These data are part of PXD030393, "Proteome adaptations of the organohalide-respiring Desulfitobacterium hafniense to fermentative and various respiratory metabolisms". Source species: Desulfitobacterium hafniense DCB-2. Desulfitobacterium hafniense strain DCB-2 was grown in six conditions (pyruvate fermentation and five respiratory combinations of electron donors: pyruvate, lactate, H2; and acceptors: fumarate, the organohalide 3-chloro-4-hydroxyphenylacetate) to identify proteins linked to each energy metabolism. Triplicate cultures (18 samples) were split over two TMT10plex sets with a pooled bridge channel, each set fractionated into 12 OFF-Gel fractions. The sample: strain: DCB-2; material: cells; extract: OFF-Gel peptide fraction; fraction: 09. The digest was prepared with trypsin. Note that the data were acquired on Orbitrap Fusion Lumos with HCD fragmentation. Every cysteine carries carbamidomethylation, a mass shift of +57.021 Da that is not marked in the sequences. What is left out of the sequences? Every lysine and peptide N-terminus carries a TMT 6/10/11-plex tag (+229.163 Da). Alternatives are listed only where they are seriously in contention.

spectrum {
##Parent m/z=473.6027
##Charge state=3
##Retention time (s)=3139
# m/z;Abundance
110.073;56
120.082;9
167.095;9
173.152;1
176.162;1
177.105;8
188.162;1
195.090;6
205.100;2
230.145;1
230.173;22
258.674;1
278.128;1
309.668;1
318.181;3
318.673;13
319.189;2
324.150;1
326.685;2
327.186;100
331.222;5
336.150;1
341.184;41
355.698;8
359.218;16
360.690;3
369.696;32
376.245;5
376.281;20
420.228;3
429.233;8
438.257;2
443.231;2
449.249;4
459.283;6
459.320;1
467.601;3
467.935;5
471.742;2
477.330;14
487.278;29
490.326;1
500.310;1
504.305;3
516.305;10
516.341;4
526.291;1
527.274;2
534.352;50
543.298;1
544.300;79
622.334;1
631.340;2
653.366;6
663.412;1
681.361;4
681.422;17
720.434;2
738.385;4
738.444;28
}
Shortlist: {"EQGHGFGTK": "99%"}
Formula: C57[13C]8H101N15[15N]2O18
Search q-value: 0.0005
From protein: Signal transduction histidine kinase regulating citrate/malate metabolism (Dhaf_2424, B8FU38)
Residues: 387-395
Organism: Desulfitobacterium hafniense
Peak labels: {"110.073": "immonium H", "120.082": "immonium F", "167.095": "GH-CO internal", "177.105": "GF-CO internal", "195.090": "GH internal", "205.100": "GF internal", "230.173": "whole tag", "258.674": "y3-H2O^2", "331.222": "a1", "341.184": "b4^2", "359.218": "b1", "360.690": "b5-H2O^2", "369.696": "b5^2", "376.281": "y1", "438.257": "y6^2", "443.231": "b6^2", "459.283": "a2", "459.320": "y2-H2O", "467.601": "p-H2O^3", "467.935": "p-H2O^3 M+1", "471.742": "b7^2", "477.330": "y2", "487.278": "b2", "516.305": "a3", "516.341": "y3-H2O", "526.291": "b3-H2O", "527.274": "b3-NH3", "534.352": "y3", "544.300": "b3", "653.366": "a4", "663.412": "y4-H2O", "681.361": "b4", "681.422": "y4", "720.434": "y5-H2O", "738.385": "b5", "738.444": "y5"}